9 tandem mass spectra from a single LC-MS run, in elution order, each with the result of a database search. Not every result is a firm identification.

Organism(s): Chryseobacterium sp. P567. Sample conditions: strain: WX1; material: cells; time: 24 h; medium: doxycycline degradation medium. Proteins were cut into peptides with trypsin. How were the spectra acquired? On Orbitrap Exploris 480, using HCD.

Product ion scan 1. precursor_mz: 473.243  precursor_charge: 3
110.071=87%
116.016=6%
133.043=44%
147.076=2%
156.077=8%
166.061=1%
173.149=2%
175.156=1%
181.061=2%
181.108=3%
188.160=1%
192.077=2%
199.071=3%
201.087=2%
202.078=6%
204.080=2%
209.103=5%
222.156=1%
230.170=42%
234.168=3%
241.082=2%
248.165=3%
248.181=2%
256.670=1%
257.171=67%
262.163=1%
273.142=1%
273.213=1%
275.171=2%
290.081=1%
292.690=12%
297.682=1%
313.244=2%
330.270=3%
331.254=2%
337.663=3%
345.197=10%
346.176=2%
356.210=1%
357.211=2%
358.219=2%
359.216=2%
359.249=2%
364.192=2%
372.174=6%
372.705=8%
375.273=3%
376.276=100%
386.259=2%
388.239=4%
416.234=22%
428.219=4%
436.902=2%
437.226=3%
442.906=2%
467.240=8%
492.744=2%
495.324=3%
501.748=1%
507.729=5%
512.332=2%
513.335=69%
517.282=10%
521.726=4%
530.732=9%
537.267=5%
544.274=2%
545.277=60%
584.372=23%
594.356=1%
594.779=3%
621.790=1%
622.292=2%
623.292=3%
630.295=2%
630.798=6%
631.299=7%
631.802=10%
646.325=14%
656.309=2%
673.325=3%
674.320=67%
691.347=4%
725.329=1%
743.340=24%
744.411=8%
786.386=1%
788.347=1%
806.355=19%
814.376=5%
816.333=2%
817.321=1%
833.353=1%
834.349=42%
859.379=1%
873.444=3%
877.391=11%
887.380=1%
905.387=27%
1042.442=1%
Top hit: (tmt)-DAEEC(cam)AHK(tmt), 0.99
Backbone bonds with an ion: 7 of 7
Fragment ions: {"y1": 376.276, "y2": 513.335, "y2++": 257.171, "y3": 584.372, "y3++": 292.690, "y4++": 372.705, "y5": 873.444, "y5++": 437.226, "y6++": 501.748, "y7++": 537.267, "b1": 345.197, "b2": 416.234, "b3": 545.277, "b4": 674.320, "b5": 834.349, "b6": 905.387, "b7": 1042.442, "b7++": 521.726, "y1-NH3": 359.249, "y2-H2O": 495.324, "y4-NH3++": 364.192, "y5-H2O++": 428.219, "y6-H2O++": 492.744, "b4-H2O": 656.309, "b5-H2O": 816.333, "b6-H2O": 887.380, "a2": 388.239, "a3": 517.282, "a4": 646.325, "a5": 806.355, "a6": 877.391, "parent-H2O+++": 467.240, "int(AH-CO)": 181.108, "int(AE)": 201.087, "int(AH)": 209.103, "int(EC(cam))": 290.081, "imm H": 110.071, "imm C(cam)": 133.043, "whole tag": 230.170}

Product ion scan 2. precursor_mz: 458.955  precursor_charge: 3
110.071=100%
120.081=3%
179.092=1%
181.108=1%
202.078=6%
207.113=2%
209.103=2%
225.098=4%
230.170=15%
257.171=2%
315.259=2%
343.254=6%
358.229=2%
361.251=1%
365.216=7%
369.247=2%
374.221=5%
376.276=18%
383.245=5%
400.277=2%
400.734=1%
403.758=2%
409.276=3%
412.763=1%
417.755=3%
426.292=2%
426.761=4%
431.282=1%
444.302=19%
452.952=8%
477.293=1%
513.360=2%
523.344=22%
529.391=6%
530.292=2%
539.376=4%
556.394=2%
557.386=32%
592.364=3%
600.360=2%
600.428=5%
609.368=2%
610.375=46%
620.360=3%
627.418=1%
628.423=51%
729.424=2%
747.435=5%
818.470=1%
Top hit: (tmt)-LTLAHSFK(tmt), 0.99
Backbone bonds with an ion: 7 of 7
Fragment ions: {"y1": 376.276, "y2": 523.344, "y3": 610.375, "y4": 747.435, "y4++": 374.221, "y5": 818.470, "b1": 343.254, "b2": 444.302, "b3": 557.386, "b4": 628.423, "b5++": 383.245, "b6++": 426.761, "y3-H2O": 592.364, "y4-H2O": 729.424, "y4-H2O++": 365.216, "y5-H2O++": 400.734, "b2-H2O": 426.292, "b3-H2O": 539.376, "b6-H2O++": 417.755, "a1": 315.259, "a3": 529.391, "a4": 600.428, "parent-H2O+++": 452.952, "int(AH-CO)": 181.108, "int(AH)": 209.103, "int(HS)": 225.098, "imm H": 110.071, "imm F": 120.081, "whole tag": 230.170}

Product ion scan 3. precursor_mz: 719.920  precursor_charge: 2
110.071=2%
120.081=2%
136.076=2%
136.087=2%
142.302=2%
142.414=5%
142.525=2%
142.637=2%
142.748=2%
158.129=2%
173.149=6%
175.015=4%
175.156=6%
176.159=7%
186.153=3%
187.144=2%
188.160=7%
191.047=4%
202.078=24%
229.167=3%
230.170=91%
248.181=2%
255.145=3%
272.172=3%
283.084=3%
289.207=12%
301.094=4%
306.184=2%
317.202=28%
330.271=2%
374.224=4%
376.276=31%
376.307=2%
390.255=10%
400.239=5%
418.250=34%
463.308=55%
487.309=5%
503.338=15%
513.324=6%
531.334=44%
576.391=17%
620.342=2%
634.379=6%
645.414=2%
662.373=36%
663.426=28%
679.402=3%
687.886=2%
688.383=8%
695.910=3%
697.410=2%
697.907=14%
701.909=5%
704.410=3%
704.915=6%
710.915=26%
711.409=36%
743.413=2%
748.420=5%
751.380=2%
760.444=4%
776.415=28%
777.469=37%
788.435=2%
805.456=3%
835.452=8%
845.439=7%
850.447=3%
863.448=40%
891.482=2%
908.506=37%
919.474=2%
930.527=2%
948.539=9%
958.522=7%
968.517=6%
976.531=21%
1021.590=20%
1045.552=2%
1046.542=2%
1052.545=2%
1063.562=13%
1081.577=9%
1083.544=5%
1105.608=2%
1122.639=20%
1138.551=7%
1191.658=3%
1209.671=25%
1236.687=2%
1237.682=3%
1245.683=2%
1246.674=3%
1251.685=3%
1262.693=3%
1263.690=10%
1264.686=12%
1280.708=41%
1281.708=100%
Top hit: (tmt)-STLMNSISK(tmt), 0.99
Backbone bonds with an ion: 8 of 8
Fragment ions: {"y1": 376.276, "y2": 463.308, "y3": 576.391, "y4": 663.426, "y5": 777.469, "y6": 908.506, "y7": 1021.590, "y8": 1122.639, "b1": 317.202, "b2": 418.250, "b3": 531.334, "b4": 662.373, "b5": 776.415, "b6": 863.448, "b7": 976.531, "b8": 1063.562, "y4-H2O": 645.414, "y5-NH3": 760.444, "y6-NH3": 891.482, "y8-NH3": 1105.608, "b2-H2O": 400.239, "b3-H2O": 513.324, "b6-H2O": 845.439, "b7-H2O": 958.522, "b8-H2O": 1045.552, "b8-NH3": 1046.542, "a1": 289.207, "a2": 390.255, "a3": 503.338, "a4": 634.379, "a5": 748.420, "a6": 835.452, "a7": 948.539, "parent-H2O++": 710.915, "parent-NH3++": 711.409, "whole tag": 230.170}

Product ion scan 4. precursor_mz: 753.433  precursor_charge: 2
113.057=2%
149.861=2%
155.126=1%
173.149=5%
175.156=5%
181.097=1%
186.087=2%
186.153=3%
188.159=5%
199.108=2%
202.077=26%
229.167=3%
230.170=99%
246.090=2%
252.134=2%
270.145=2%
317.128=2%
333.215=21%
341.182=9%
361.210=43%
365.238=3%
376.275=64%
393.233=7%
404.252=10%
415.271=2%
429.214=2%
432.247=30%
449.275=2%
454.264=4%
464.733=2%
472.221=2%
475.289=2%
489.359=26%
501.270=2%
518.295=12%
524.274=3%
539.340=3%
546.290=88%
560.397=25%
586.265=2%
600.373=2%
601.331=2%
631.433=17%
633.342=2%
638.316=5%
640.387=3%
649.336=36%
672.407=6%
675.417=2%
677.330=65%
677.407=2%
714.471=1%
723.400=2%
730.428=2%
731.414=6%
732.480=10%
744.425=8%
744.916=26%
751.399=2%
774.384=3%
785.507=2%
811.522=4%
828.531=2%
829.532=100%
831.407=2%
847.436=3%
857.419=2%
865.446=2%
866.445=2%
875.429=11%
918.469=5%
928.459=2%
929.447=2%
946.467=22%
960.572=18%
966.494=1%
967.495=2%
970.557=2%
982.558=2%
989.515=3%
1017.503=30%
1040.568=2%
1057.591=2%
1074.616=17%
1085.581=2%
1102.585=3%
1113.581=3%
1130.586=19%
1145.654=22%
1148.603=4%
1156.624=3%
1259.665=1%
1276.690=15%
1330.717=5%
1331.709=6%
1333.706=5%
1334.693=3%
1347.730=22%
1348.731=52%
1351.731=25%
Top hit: (tmt)-MANMPTAAIK(tmt), 0.99
Backbone bonds with an ion: 9 of 9
Fragment ions: {"y1": 376.275, "y2": 489.359, "y3": 560.397, "y4": 631.433, "y5": 732.480, "y6": 829.532, "y6++": 415.271, "y7": 960.572, "y8": 1074.616, "y9": 1145.654, "b1": 361.210, "b2": 432.247, "b3": 546.290, "b4": 677.330, "b5": 774.384, "b6": 875.429, "b7": 946.467, "b8": 1017.503, "b9": 1130.586, "y5-H2O": 714.471, "y6-H2O": 811.522, "y8-NH3": 1057.591, "b6-H2O": 857.419, "b7-H2O": 928.459, "b7-NH3": 929.447, "a1": 333.215, "a2": 404.252, "a3": 518.295, "a4": 649.336, "a6": 847.436, "a7": 918.469, "a8": 989.515, "parent-H2O++": 744.425, "parent-NH3++": 744.916, "int(PT-H2O)": 181.097, "int(AN)": 186.087, "int(PT)": 199.108, "int(NM)": 246.090, "int(PTA-H2O)": 252.134, "int(PTA)": 270.145, "int(ANM)": 317.128, "int(PTAA)": 341.182, "int(PTAAI)": 454.264, "whole tag": 230.170}

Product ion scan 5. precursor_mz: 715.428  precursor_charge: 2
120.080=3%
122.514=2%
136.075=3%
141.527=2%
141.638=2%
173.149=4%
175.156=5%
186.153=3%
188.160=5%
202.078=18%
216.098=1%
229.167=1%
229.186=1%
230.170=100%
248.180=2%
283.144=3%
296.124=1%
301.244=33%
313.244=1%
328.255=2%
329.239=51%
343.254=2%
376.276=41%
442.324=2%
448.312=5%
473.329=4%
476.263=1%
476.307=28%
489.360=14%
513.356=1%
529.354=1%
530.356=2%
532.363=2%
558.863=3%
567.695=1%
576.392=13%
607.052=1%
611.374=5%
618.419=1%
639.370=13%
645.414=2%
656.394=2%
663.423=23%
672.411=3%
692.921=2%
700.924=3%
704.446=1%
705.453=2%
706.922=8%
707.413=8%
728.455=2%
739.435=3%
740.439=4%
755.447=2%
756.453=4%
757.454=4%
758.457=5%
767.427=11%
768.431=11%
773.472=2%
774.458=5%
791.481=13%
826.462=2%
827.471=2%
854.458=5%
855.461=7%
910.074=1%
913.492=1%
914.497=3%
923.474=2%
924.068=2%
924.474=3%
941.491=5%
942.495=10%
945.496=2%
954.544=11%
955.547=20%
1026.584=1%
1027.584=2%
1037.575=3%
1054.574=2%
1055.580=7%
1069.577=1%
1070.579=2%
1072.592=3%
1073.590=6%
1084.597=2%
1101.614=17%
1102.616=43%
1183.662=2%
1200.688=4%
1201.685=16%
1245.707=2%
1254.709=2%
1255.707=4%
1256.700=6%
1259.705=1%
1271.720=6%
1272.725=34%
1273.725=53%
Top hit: (tmt)-VFYQSSLK(tmt), 0.99
Backbone bonds with an ion: 7 of 7
Fragment ions: {"y1": 376.276, "y2": 489.360, "y3": 576.392, "y4": 663.423, "y5": 791.481, "y6": 954.544, "y7": 1101.614, "b1": 329.239, "b2": 476.307, "b3": 639.370, "b4": 767.427, "b5": 854.458, "b6": 941.491, "b7": 1054.574, "y4-H2O": 645.414, "y5-H2O": 773.472, "y5-NH3": 774.458, "b6-H2O": 923.474, "b6-NH3": 924.474, "a1": 301.244, "a2": 448.312, "a3": 611.374, "a4": 739.435, "a5": 826.462, "a6": 913.492, "a7": 1026.584, "int(QS)": 216.098, "imm F": 120.080, "imm Y": 136.075, "whole tag": 230.170}

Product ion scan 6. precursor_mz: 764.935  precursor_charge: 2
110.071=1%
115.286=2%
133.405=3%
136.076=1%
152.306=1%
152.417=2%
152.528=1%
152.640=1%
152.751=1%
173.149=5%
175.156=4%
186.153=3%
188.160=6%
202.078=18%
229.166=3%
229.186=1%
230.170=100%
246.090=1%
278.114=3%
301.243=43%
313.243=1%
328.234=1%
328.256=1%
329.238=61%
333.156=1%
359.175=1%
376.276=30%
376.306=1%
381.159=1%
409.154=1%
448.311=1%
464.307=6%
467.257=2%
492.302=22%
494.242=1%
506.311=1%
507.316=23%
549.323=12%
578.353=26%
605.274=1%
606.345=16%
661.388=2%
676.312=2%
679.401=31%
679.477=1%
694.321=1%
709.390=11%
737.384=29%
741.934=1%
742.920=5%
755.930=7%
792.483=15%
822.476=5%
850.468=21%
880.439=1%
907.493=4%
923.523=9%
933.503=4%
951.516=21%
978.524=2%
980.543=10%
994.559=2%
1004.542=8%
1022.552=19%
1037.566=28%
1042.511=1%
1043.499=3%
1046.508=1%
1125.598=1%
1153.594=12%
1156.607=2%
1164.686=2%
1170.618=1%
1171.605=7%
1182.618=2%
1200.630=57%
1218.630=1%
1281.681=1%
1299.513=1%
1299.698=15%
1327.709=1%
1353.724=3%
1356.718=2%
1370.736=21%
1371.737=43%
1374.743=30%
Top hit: (tmt)-VYGGMLTAMK(tmt), 0.99
Backbone bonds with an ion: 9 of 9
Fragment ions: {"y1": 376.276, "y2": 507.316, "y3": 578.353, "y4": 679.401, "y5": 792.483, "y6": 923.523, "y7": 980.543, "y8": 1037.566, "y9": 1200.630, "b1": 329.238, "b2": 492.302, "b3": 549.323, "b4": 606.345, "b5": 737.384, "b6": 850.468, "b7": 951.516, "b8": 1022.552, "b9": 1153.594, "y4-H2O": 661.388, "y9-H2O": 1182.618, "b7-H2O": 933.503, "b8-H2O": 1004.542, "a1": 301.243, "a2": 464.307, "a5": 709.390, "a6": 822.476, "a8": 994.559, "a9": 1125.598, "parent-H2O++": 755.930, "int(GGM)": 246.090, "int(YGG)": 278.114, "int(GGML)": 359.175, "int(YGGM)": 409.154, "imm Y": 136.076, "whole tag": 230.170}

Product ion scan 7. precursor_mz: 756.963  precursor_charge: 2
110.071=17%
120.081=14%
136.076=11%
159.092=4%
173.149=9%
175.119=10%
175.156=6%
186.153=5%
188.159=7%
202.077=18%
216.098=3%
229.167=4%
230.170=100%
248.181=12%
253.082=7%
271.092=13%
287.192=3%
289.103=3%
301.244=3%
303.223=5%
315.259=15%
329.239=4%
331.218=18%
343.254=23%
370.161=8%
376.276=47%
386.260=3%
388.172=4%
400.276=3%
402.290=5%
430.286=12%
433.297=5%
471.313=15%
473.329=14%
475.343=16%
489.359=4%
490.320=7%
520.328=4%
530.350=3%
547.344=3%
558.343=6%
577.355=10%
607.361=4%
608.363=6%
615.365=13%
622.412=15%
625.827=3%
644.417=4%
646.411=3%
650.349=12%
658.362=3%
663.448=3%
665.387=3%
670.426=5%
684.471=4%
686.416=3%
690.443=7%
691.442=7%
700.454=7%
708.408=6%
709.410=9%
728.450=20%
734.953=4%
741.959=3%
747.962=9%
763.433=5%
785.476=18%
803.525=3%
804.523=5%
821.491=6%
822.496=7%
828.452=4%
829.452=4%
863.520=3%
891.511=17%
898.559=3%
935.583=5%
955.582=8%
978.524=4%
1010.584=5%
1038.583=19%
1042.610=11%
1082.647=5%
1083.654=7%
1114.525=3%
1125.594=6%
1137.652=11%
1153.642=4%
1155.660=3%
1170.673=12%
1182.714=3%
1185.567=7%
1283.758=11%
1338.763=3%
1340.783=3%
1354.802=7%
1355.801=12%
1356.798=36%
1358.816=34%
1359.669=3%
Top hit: (tmt)-LQSGIYFVK(tmt), 0.99
Backbone bonds with an ion: 8 of 8
Fragment ions: {"y1": 376.276, "y2": 475.343, "y3": 622.412, "y4": 785.476, "y5": 898.559, "y6": 955.582, "y7": 1042.610, "y8": 1170.673, "b1": 343.254, "b2": 471.313, "b3": 558.343, "b4": 615.365, "b5": 728.450, "b6": 891.511, "b7": 1038.583, "b8": 1137.652, "y8-NH3": 1153.642, "a1": 315.259, "a3": 530.350, "a5": 700.454, "a6": 863.520, "a7": 1010.584, "parent-H2O++": 747.962, "imm F": 120.081, "imm Y": 136.076, "whole tag": 230.170}

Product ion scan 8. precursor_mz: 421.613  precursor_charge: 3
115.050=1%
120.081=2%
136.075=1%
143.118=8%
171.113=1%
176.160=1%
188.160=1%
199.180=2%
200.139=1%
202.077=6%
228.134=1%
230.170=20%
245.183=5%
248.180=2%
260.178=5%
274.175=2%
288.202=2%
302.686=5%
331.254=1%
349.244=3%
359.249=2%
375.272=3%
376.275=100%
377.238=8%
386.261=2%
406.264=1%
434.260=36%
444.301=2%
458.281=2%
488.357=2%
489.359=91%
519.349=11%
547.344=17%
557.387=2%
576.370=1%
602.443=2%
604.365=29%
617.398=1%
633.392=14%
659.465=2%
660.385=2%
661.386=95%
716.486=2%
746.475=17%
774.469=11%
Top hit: (tmt)-FGIGGILK(tmt), 0.99
Backbone bonds with an ion: 7 of 7
Fragment ions: {"y1": 376.275, "y2": 489.359, "y2++": 245.183, "y3": 602.443, "y4": 659.465, "y5": 716.486, "b1": 377.238, "b2": 434.260, "b3": 547.344, "b4": 604.365, "b5": 661.386, "b6": 774.469, "y1-NH3": 359.249, "a1": 349.244, "a2": 406.264, "a3": 519.349, "a4": 576.370, "a5": 633.392, "a6": 746.475, "int(GG)": 115.050, "int(GI-CO)": 143.118, "int(GI)": 171.113, "int(GIG)": 228.134, "imm F": 120.081, "whole tag": 230.170}

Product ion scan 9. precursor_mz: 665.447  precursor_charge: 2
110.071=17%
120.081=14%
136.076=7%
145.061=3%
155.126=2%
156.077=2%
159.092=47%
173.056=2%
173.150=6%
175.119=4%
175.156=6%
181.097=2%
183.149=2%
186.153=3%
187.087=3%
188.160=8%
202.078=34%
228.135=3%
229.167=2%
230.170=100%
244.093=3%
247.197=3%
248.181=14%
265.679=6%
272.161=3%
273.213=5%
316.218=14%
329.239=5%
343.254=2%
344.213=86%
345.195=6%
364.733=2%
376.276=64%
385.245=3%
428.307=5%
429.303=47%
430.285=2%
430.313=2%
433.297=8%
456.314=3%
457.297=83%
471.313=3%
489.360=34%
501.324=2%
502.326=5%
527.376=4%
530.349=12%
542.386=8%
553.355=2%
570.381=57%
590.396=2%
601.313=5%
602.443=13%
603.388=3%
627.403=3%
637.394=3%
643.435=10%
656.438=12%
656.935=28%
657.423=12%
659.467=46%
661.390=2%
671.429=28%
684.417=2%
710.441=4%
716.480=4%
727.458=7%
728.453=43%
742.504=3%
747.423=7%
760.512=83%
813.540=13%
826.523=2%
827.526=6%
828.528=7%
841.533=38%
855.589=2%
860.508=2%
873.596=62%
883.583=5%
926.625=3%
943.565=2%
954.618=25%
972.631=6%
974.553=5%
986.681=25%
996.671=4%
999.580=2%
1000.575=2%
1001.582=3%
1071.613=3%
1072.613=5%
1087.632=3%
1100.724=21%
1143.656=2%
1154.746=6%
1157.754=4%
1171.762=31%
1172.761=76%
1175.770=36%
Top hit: (tmt)-NIITGLLK(tmt), 0.50 or (tmt)-NIITGILK(tmt), 0.50
I/L variants: identical fragment masses.
Fragment ions for the first candidate: {"y1": 376.276, "y2": 489.360, "y3": 602.443, "y4": 659.467, "y5": 760.512, "y6": 873.596, "y7": 986.681, "b1": 344.213, "b2": 457.297, "b3": 570.381, "b4": 671.429, "b5": 728.453, "b6": 841.533, "b7": 954.618, "y5-H2O": 742.504, "y6-H2O": 855.589, "b3-NH3": 553.355, "b5-H2O": 710.441, "a1": 316.218, "a2": 429.303, "a3": 542.386, "a4": 643.435, "a6": 813.540, "a7": 926.625, "parent-H2O++": 656.438, "parent-NH3++": 656.935, "int(ITG)": 272.161, "int(IITG)": 385.245, "whole tag": 230.170}